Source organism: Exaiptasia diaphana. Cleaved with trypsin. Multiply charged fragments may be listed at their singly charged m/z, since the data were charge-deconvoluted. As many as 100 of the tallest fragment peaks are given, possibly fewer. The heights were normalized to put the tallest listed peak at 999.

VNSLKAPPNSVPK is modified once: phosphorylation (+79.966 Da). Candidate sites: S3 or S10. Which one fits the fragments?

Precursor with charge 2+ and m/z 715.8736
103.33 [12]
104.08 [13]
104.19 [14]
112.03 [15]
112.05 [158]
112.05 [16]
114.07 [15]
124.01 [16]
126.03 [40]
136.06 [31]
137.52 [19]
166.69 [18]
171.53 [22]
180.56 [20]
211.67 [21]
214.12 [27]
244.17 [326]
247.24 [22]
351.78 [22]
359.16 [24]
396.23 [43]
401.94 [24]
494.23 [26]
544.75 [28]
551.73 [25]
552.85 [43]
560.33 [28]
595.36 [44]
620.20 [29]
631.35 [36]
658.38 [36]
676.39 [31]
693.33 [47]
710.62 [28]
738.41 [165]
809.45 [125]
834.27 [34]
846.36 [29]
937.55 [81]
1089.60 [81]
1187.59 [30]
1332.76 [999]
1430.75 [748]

Site assignment: S3 (VNS[+79.9663]LKAPPNSVPK). The ions y7 at 738.41, y8 at 809.45 and y9 at 937.55 fit S3 and not S10.

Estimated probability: 99%
Matched peaks: prec = 1430.75, y2 = 244.17, y7 = 738.41, y8 = 809.45, y9 = 937.55, b11-H3PO4 = 1089.60, b6 = 693.33, b6-H3PO4 = 595.36, b4-H3PO4 = 396.23, b11 = 1187.59, y11-H3PO4(2+) = 560.33, b2 = 214.12